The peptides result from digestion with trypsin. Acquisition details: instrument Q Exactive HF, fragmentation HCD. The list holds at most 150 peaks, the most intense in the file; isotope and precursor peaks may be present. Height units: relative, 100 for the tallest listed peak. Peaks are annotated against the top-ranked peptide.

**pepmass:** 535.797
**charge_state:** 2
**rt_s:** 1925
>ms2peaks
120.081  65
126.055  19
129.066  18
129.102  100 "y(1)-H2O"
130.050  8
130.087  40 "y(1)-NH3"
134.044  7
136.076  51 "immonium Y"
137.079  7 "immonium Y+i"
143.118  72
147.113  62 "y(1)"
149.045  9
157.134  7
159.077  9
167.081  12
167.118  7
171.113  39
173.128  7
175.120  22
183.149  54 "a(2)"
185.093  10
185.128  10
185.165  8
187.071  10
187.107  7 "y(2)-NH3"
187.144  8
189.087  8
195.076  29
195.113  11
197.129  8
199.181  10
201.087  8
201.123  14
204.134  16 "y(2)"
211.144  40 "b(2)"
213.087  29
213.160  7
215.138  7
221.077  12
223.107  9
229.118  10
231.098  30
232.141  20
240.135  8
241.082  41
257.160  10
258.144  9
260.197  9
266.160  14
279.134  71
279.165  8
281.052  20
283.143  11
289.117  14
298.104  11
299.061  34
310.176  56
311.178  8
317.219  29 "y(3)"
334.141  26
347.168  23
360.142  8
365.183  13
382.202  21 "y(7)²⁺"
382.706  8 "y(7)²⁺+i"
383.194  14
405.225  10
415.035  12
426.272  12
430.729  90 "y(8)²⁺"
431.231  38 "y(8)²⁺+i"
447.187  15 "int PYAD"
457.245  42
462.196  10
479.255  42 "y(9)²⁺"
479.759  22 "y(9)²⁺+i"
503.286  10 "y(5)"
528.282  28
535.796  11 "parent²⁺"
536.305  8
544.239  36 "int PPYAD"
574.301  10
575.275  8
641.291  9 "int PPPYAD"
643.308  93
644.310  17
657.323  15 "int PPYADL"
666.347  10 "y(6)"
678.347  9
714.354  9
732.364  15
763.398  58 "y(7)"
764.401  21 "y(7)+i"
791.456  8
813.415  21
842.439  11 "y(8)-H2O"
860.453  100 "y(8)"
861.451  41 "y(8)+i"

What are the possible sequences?
1. IPPPYADLGK, confident

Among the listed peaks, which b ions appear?
b2.

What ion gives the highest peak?
The peak at m/z 860.453 is y(8): the last 8 residues (PPYADLGK), charge 1+.

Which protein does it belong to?
Non-selective voltage-gated ion channel VDAC2 (Vdac2, Q60930), residues 15 to 24.